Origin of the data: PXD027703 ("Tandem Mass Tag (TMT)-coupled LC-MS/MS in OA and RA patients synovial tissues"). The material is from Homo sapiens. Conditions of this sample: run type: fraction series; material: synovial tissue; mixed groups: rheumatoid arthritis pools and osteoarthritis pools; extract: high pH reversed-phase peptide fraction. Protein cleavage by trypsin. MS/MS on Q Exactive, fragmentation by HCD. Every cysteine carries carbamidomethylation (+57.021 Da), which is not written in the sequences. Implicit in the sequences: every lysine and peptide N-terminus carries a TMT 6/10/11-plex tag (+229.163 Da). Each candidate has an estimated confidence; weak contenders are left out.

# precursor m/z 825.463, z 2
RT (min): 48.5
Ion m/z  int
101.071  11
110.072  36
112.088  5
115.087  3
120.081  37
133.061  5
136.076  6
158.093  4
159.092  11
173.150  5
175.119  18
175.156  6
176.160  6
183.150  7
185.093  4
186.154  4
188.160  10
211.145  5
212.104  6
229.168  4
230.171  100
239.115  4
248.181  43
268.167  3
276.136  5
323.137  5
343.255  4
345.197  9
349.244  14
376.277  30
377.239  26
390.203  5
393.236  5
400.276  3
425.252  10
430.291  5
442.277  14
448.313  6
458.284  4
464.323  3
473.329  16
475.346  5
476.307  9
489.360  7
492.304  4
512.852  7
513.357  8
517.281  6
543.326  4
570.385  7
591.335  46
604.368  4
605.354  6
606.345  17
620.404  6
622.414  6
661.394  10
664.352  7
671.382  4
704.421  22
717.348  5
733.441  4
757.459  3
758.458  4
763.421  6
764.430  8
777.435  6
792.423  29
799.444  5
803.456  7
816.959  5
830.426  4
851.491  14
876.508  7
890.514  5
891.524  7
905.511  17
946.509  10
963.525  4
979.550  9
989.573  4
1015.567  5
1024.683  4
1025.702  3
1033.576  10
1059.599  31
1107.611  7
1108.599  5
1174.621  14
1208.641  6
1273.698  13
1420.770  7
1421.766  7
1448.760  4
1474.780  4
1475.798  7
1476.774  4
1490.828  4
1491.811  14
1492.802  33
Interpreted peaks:
175.119: y1
442.277: y4
543.326: y5
671.382: y6
799.444: y7
946.509: y8
1059.599: y9
1174.621: y10
1273.698: y11
377.239: b1
476.307: b2
591.335: b3
704.421: b4
851.491: b5
979.550: b6
1107.611: b7
1208.641: b8
1475.798: b11
158.093: y1-NH3
425.252: y4-NH3
349.244: a1
448.313: a2
816.959: precursor-NH3^2+
268.167: int(PLG)
517.281: int(IFQQ)
101.071: Imm-Q
112.088: Imm-R-NH3
120.081: Imm-F
230.171: intact tag
Candidates, best first:
- FVDIFQQTPLGR - 99%
Mods: only the fixed ones | Calculated monoisotopic mass: 1648.9140 Da | Matched intensity: 44% | Bond coverage: 9 of 11 | Organism: Homo sapiens | Precursor neutral mass: 1648.911 Da
Probable co-eluting peptide: DIFTGLIGPMK, charge 2, m/z 825.50; its peaks: y1 376.277, b2 458.284, y3 604.368, b3 605.354, y4 661.394, b5 763.421, b6 876.508